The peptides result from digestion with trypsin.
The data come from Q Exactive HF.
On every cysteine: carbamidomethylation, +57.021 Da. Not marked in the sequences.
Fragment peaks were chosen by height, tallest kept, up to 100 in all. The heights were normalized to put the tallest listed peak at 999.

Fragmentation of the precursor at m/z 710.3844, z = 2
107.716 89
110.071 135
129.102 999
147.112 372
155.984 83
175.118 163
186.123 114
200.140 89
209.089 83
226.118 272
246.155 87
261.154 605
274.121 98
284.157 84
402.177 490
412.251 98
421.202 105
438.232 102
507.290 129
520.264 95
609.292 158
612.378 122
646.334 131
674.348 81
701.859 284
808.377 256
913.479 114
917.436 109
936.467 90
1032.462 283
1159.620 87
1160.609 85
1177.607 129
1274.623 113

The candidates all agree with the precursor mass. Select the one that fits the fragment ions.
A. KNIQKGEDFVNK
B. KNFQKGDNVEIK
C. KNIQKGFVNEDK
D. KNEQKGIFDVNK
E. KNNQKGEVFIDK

Best fit: A

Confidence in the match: secure
Peak labels:
129.102  y_1-H2O
147.112  y_1
186.123  internal-KG
226.118  b_2-NH3
261.154  y_2
507.290  y_4
612.378  b_5
646.334  y_11++
701.859  precursor-NH3++
808.377  y_7
913.479  b_8
936.467  y_8
1159.620  b_10
1160.609  y_10-NH3
1177.607  y_10
1274.623  y_11-NH3